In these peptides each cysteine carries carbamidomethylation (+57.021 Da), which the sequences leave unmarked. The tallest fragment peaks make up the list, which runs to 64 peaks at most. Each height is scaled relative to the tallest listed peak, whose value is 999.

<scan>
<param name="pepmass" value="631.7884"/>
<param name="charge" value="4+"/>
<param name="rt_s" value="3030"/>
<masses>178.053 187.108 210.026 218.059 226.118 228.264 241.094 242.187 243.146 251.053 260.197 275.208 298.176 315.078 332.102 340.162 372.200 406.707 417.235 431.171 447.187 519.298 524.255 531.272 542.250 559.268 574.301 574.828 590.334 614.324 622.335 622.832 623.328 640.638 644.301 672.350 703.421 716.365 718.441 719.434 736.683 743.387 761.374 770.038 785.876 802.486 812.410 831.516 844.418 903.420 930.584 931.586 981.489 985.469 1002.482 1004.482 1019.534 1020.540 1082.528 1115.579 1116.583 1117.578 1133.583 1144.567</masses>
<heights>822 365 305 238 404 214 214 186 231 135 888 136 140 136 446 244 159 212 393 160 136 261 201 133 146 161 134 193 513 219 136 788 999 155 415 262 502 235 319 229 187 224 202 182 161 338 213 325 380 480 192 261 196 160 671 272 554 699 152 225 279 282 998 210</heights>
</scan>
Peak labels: y6 (716.365), y8 (844.418), y9 (981.489), y10 (1082.528), y14++ (761.374), y17+++ (640.638), b2 (218.059)
Sequence: GCTSAGAHFNPENVTHGAPEDTVR, 0.90
Modifications: only the fixed ones
Molecular formula: C104H158N34O38S
Calculated monoisotopic mass: 2523.1197 Da
Error: +1.9 ppm
Share of listed intensity explained: 8%
Bond coverage: 7 of 23
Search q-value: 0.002
Cleavage: one end was not made by the enzyme
Residues the ladder does not order: G1-C2, T3-A7, H8-N10, P11-V14, G17-A18, P19-R24

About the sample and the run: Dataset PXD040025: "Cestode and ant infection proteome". organism=Temnothorax nylanderi. Digestion protease: trypsin. Instrument: Q Exactive HF, HCD.